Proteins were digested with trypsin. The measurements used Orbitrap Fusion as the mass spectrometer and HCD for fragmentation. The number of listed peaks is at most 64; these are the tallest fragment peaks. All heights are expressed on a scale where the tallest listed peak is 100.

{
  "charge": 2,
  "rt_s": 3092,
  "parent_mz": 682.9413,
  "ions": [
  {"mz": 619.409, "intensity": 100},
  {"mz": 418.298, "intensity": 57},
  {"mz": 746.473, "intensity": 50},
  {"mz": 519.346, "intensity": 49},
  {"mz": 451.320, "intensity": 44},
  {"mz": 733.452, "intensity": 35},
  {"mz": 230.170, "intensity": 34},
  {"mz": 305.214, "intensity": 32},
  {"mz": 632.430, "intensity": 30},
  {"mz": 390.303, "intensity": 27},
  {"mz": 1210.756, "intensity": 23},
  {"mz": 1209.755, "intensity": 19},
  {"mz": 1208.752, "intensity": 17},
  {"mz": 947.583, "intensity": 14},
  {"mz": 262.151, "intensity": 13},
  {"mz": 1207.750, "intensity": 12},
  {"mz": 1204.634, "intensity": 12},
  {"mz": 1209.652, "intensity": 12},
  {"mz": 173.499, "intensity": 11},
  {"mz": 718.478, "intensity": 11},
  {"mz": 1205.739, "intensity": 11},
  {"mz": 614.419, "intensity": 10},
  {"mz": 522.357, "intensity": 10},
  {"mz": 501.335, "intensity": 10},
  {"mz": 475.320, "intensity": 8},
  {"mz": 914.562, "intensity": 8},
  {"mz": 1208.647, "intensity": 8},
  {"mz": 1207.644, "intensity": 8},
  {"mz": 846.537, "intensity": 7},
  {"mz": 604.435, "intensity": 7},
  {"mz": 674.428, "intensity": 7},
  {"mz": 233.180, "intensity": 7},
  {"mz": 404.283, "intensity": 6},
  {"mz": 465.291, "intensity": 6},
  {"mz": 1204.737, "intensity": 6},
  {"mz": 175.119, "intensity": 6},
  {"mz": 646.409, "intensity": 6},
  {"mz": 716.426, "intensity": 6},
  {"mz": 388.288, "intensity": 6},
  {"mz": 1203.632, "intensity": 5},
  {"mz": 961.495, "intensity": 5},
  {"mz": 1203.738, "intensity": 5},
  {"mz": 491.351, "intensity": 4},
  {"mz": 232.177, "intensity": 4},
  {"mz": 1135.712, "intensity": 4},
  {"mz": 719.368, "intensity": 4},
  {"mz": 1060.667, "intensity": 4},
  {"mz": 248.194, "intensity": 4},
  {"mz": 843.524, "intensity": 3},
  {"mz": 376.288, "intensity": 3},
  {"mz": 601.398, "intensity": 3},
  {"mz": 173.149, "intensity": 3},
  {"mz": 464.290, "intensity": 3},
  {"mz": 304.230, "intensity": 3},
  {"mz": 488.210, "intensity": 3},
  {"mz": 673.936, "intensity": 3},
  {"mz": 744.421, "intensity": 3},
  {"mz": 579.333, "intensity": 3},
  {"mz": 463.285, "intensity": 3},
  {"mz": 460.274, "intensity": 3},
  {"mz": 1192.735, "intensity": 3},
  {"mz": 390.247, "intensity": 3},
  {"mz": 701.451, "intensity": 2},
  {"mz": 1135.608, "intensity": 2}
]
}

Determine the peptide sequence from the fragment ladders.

For precursor m/z 682.9413 and charge 2+: neutral mass 1363.868 Da.

y series, read from the C-terminus, beginning at water plus a proton (19.018):
y1 451.320: +432.302 = K(+304.21)
y2 522.357: +71.037 = A
y3 619.409: +97.052 = P
y4 733.452: +114.043 = N
y5 846.537: +113.085 = L/I
y6 947.583: +101.046 = T
Remaining mass between the last y ion and MH+: 417.29 = L/I with the terminal +304.21

Beginning at a proton (1.007), read the b ions from the N-terminus:
b1 418.298: +417.291 = L/I with the terminal +304.21
b2 519.346: +101.048 = T
b3 632.430: +113.084 = L/I
b4 746.473: +114.043 = N
b5 843.524: +97.051 = P
b6 914.562: +71.038 = A
Between the last b ion and the whole peptide (MH+ - H2O): 432.30 = K(+304.21)

The matched peptide reads [TMTpro]-LTINPAK[TMTpro] and has a calculated mass of 1363.868 Da. The masses do not tell L from I, so that choice is not read from the ladders.

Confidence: 99%
Peaks accounted for: 451.320 (y1) | 522.357 (y2) | 619.409 (y3) | 733.452 (y4) | 846.537 (y5) | 947.583 (y6) | 418.298 (b1) | 519.346 (b2) | 632.430 (b3) | 746.473 (b4) | 843.524 (b5) | 914.562 (b6) | 601.398 (y3-H2O) | 716.426 (y4-NH3) | 465.291 (y6-H2O^2) | 501.335 (b2-H2O) | 614.419 (b3-H2O) | 390.303 (a1) | 491.351 (a2) | 604.435 (a3) | 718.478 (a4) | 673.936 (precursor-H2O^2) | 674.428 (precursor-NH3^2) | 305.214 (whole tag)